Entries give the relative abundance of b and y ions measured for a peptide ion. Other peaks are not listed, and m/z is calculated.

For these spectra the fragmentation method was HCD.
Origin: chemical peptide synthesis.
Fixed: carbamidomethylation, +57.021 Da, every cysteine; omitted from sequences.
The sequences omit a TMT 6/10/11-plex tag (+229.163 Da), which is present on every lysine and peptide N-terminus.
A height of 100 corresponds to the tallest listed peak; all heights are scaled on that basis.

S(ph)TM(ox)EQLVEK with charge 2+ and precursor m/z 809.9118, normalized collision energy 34
376.276 100 y1
397.169 35 b1
498.216 3 b2
505.318 91 y2
604.387 58 y3
645.252 3 b3
717.471 41 y4
774.294 4 b4
845.529 27 y5
902.353 5 b5
974.572 17 y6
1015.437 3 b6
1114.505 3 b7
1121.607 2 y7
1222.655 3 y8

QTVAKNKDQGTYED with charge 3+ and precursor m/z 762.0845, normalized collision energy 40
134.045 11 y1
263.087 9 y2
358.229 100 b1
426.151 5 y3
459.276 64 b2
493.824 23 b5++
550.845 11 b6++
558.345 66 b3
629.382 36 b4
786.987 43 b8++
851.017 16 b9++
863.954 9 y11++
879.527 11 b10++
913.488 9 y12++
930.051 7 b11++
964.012 11 y13++
1100.683 7 b6
1184.563 7 y8
1298.606 9 y9

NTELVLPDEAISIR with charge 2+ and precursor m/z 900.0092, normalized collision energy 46
175.119 59 y1
288.203 9 y2
344.213 33 b1
375.235 11 y3
445.261 23 b2
488.319 4 y4
559.356 19 y5
574.303 100 b3
687.387 74 b4
688.399 49 y6
786.456 43 b5
803.426 3 y7
899.540 14 b6
900.479 15 y8
1013.563 4 y9
1111.620 1 b8
1112.631 3 y10
1225.715 4 y11

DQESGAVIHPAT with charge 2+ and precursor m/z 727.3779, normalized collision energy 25
191.103 1 y2
288.155 55 y3
345.197 4 b1
425.214 19 y4
473.256 1 b2
538.298 3 y5
583.804 100 b9++
602.298 3 b3
632.330 9 b10++
667.849 33 b11++
689.330 1 b4
746.352 2 b5
817.389 14 b6
852.457 1 y9
916.457 30 b7
1029.541 58 b8
1166.600 29 b9

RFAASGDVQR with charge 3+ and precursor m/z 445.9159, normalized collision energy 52
175.119 100 y1
193.639 54 b1++
267.173 7 b2++
302.692 8 b3++
303.178 17 y2
331.167 6 y6++
338.211 5 b4++
381.727 8 b5++
386.271 13 b1
402.246 48 y3
410.237 10 b6++
467.751 23 b7++
533.340 2 b2
574.294 8 y5
604.377 3 b3
661.326 6 y6
675.414 2 b4
732.363 4 y7
803.401 2 y8
819.467 2 b6
934.494 3 b7

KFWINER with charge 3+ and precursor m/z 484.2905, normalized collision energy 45
175.119 100 y1
294.218 31 b1++
304.162 11 y2
367.752 48 b2++
418.204 16 y3
460.792 38 b3++
517.334 6 b4++
531.289 19 y4
574.355 4 b5++
587.428 10 b1
638.876 3 b6++
717.368 14 y5
864.436 20 y6
920.576 2 b3

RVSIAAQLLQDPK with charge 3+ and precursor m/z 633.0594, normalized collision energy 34
237.168 8 y2++
358.711 1 y4++
376.276 8 y1
378.750 3 b5++
414.269 4 b6++
415.253 1 y5++
473.328 100 y2
478.298 59 b7++
534.840 55 b8++
588.355 15 y3
591.382 25 b9++
655.411 13 b10++
712.925 30 b11++
716.414 15 y4
756.493 2 b5
827.530 4 b6
829.498 7 y5
942.582 2 y6
955.589 9 b7
1068.673 5 b8
1181.757 3 b9
1424.842 1 b11

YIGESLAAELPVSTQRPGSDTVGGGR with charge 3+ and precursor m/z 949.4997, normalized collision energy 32
175.119 16 y1
346.183 6 y4
393.234 66 b1
445.252 6 y5
506.318 41 b2
529.771 3 y11++
546.299 100 y6
563.339 9 b3
644.324 6 y13++
661.326 3 y7
687.840 6 y14++
692.382 31 b4
779.414 25 b5
785.900 22 y16++
842.442 72 y17++
892.498 22 b6
902.433 50 y10
906.964 12 y18++
942.482 16 y19++
963.535 28 b7
973.033 28 b16++
978.001 25 y20++
1034.572 31 b8
1078.059 38 y22++
1142.580 12 y23++
1151.100 69 b20++
1163.615 53 b9
1171.091 66 y24++
1227.633 53 y25++
1251.158 6 b22++
1276.699 25 b10
1279.669 3 b23++
1336.690 12 b25++